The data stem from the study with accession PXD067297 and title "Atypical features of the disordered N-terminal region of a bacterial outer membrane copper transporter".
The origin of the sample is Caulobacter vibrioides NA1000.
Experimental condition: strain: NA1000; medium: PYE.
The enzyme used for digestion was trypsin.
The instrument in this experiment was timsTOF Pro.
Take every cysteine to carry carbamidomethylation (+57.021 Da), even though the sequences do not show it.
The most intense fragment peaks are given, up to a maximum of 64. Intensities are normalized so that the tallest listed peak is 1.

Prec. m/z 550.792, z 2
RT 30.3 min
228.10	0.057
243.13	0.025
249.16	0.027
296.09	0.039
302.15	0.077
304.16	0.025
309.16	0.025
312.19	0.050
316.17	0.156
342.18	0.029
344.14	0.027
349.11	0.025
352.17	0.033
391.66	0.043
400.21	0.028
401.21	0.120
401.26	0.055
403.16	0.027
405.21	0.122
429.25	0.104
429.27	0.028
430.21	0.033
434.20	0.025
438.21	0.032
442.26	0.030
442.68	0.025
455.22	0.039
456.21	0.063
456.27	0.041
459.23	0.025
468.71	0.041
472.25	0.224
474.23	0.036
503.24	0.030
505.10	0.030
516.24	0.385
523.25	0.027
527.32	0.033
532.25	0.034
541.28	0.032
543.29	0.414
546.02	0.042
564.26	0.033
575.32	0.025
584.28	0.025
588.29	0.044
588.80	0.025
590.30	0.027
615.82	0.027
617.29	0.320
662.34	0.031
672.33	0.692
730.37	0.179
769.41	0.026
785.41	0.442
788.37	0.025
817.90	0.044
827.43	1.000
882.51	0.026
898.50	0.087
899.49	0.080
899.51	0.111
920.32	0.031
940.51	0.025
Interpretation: AMLLEAAPER, 0.99
PTMs: none
Elemental formula: C47H81N13O15S
Share of listed intensity explained: 39%
From protein: MmcQ/YjbR family DNA-binding protein (CCNA_03423, A0A0H3CBJ8)
Ions assigned: 304.16: y2, 401.21: y3, 472.25: y4, 543.29: y5, 672.33: y6, 785.41: y7, 898.50: y8, 316.17: b3, 429.25: b4, 455.22: y4-NH3, 401.26: a4